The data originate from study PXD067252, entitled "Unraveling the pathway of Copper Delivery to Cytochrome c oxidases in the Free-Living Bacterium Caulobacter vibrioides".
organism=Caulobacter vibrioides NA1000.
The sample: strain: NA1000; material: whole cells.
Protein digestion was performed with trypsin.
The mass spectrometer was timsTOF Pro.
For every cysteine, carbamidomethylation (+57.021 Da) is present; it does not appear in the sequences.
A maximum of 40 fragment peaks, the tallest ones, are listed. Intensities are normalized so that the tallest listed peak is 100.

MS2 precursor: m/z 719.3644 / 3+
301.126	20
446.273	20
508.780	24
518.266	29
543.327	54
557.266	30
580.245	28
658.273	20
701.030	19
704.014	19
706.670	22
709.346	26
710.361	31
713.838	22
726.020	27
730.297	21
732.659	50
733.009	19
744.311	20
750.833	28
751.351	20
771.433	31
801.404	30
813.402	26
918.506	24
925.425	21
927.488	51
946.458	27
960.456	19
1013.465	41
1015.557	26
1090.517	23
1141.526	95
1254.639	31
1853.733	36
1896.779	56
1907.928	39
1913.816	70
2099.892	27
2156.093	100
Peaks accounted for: b2 at 301.126, y4 at 446.273, y5 at 543.327, b13^2 at 750.833, y7 at 771.433, y8 at 918.506, b9 at 1013.465, y9 at 1015.557, b10 at 1141.526
Candidate peptides:
1) YHGPKDDLSQPFDLPTAVR	90%
Modifications: none
Monoisotopic mass: 2155.0698 Da
Mass error: +0.7 ppm
Share of listed intensity explained: 26%
Bonds covered: 8 of 18
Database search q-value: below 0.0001
From protein: M28-family zinc peptidase (CCNA_02662, A0A0H3CB63)
Residues: 482-500
Taxon: Caulobacter vibrioides
Observed mass: 2155.071 Da
Residues whose order the peaks leave open: Y1-H2, G3-S9, T16-R19